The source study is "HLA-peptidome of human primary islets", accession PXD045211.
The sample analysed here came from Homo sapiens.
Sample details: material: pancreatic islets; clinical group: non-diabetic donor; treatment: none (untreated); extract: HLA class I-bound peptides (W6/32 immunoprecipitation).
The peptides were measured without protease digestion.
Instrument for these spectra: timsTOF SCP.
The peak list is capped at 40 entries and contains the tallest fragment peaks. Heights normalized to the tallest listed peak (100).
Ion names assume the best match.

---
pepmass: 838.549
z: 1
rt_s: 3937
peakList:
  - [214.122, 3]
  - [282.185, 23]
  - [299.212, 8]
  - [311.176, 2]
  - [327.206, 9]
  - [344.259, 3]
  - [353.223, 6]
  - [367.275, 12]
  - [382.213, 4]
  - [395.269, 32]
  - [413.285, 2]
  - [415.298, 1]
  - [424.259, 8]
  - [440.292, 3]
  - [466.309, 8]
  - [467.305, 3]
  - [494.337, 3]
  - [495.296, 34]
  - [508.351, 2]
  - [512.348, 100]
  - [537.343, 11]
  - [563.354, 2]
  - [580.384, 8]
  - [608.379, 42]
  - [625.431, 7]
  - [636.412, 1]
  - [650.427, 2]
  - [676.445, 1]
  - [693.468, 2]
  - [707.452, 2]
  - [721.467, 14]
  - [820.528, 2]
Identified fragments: 344.259 -> y3 +LLV, 415.298 -> y4 +A, 512.348 -> y5 +P, 625.431 -> y6 +I, 214.122 -> b3 +AAA, 327.206 -> b4 +I, 424.259 -> b5 +P, 495.296 -> b6 +A, 608.379 -> b7 +L, 721.467 -> b8 +L, 299.212 -> a4, 467.305 -> a6, 580.384 -> a7, 693.468 -> a8, 820.528 -> parent-18, 282.185 -> int(AIP), 353.223 -> int(AAIP), 395.269 -> int(IPAL)
Putative peptide: AAAIPALLV - 99%
Modifications: none; Formula: C40H71N9O10; Calculated mass: 837.5324 Da; Intensity explained: 84%; Backbone bonds with an ion: 6 of 8; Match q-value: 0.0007; Source protein: Electrogenic sodium bicarbonate cotransporter 1 (SLC4A4, Q9Y6R1); Position in protein: 783-791; Species: Homo sapiens; Precursor neutral mass: 837.542 Da